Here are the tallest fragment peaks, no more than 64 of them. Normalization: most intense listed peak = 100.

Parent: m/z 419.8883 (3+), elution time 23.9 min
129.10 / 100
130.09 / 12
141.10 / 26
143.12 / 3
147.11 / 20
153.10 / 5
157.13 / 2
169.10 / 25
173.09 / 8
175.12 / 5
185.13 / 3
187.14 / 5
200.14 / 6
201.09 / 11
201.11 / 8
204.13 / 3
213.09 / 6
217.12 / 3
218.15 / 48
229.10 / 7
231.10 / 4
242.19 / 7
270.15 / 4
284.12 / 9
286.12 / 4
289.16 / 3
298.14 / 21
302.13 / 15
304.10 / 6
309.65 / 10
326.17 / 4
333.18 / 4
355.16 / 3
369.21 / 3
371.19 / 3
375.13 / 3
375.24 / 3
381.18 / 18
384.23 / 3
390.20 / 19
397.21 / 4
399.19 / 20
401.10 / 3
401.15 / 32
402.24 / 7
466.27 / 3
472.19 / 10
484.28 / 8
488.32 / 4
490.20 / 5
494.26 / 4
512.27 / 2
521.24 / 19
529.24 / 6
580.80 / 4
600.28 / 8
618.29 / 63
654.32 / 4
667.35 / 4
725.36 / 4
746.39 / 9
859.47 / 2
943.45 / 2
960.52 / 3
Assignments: 147.11: y1 +K | 218.15: y2 +A | 333.18: y3 +N(deam) | 390.20: y4 +G | 521.24: y5 +M | 618.29: y6 +P | 309.65: y6^2 | 746.39: y7 +K | 859.47: y8 +L | 960.52: y9 +T | 580.80: y11^2 +AE | 169.10: b2 +PA | 298.14: b3 +E | 399.19: b4 +T | 512.27: b5 +L | 369.21: b7^2 +KP | 129.10: y1-H2O | 130.09: y1-NH3 | 200.14: y2-H2O | 381.18: b4-H2O | 494.26: b5-H2O | 141.10: a2 | 270.15: a3 | 371.19: a4 | 484.28: a5 | 173.09: int(AE-CO) | 201.09: int(AE) | 201.11: int(PM-CO) | 213.09: int(ET-H2O) | 229.10: int(PM) | 231.10: int(ET) | 242.19: int(LK) | 284.12: int(AET-H2O) | 286.12: int(PMG) | 302.13: int(AET) | 304.10: int(MGN(deam)) | 375.13: int(MGN(deam)A) | 401.15: int(PMGN(deam)) | 472.19: int(PMGN(deam)A)
Candidate: PAETLKPMGN(deam)AK (99%)
Mods: deamidation on N10 | Theoretical neutral mass: 1256.6435 Da | Precursor error: -0.3 ppm | Share of listed intensity explained: 86% | Protein match: Myosin light chain kinase, smooth muscle (MYLK, Q15746) | Organism: Homo sapiens | Order not shown by the fragments: none

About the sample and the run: The sample comes from Homo sapiens. Conditions of this sample: clinical group: histologically normal; time: adult; material: urinary bladder; extract: basic reversed-phase peptide fractionation; method: basic reversed-phase fractionation, LTQ Orbitrap Elite; fraction: 02. The proteins underwent trypsin digestion. Which fragmentation method? HCD.